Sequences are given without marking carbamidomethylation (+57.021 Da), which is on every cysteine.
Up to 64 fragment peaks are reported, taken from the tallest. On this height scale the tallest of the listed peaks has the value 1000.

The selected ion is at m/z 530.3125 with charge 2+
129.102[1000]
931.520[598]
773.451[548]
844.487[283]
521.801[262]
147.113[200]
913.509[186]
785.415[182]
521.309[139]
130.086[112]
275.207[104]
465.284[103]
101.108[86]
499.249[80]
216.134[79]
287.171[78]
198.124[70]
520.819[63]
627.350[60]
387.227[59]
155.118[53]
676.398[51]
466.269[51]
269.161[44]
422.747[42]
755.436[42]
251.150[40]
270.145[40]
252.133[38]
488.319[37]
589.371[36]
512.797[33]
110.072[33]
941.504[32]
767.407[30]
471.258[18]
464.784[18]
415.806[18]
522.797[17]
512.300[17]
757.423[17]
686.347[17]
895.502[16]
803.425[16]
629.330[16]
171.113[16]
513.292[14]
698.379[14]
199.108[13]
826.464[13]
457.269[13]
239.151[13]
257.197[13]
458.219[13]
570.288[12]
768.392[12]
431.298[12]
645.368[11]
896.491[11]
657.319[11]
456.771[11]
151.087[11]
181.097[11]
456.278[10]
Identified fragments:
147.11 → y1
275.21 → y2
431.30 → y4
488.32 → y5
589.37 → y6
676.40 → y7
773.45 → y8
387.23 → y8^2
844.49 → y9
422.75 → y9^2
931.52 → y10
466.27 → y10^2
216.13 → b2
287.17 → b3
471.26 → b5
629.33 → b7
686.35 → b8
785.42 → b9
913.51 → b10
129.10 → y1-18
130.09 → y1-17
257.20 → y2-18
755.44 → y8-18
198.12 → b2-18
199.11 → b2-17
269.16 → b3-18
270.15 → b3-17
767.41 → b9-18
768.39 → b9-17
895.50 → b10-18
896.49 → b10-17
101.11 → a1
757.42 → a9
521.31 → precursor-18^2
521.80 → precursor-17^2
499.25 → internal-PSTGGV
Best candidate: KSAPSTGGVKK
Reliability: confident, 99%
Mods: none | Calculated monoisotopic mass: 1058.6084 Da | Precursor mass error: +1.9 ppm | Explained intensity: 86% | Backbone bonds with an ion: 10 of 10 | Order not shown by the fragments: none

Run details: Sample source (organism): Homo sapiens. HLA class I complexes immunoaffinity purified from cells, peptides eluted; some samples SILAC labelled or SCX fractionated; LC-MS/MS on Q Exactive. Sample conditions: strain: SUP-B15; material: cells; extract: HLA class I bound peptides (immunoprecipitation); method: Q Exactive. Fragmentation type: HCD.